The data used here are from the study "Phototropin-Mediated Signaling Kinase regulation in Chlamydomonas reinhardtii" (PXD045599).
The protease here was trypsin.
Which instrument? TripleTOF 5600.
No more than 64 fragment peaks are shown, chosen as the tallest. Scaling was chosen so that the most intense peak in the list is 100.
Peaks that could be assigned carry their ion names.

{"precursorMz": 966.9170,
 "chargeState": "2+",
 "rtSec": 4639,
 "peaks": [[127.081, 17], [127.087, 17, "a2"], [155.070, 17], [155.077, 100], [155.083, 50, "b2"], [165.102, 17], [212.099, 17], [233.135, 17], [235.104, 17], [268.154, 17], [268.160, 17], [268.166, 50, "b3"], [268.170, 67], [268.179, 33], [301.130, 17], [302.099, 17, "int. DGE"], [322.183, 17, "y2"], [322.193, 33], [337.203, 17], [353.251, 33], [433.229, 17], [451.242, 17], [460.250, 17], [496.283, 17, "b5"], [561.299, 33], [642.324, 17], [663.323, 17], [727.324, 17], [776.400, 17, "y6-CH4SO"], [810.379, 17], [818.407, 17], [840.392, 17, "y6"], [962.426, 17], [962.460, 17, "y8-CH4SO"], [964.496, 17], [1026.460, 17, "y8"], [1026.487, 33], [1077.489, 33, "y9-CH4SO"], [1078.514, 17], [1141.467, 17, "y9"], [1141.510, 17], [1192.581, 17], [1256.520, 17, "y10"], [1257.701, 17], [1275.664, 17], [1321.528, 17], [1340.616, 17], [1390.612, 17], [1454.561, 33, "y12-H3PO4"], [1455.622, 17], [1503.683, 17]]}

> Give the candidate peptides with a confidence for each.
GPLLDT(+79.97)DDGELM(+15.99)EEFR
Confidence: 99%

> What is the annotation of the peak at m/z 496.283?
m/z: 496.283 | Ion: b5 | Description: the first 5 residues (GPLLD), charge 1+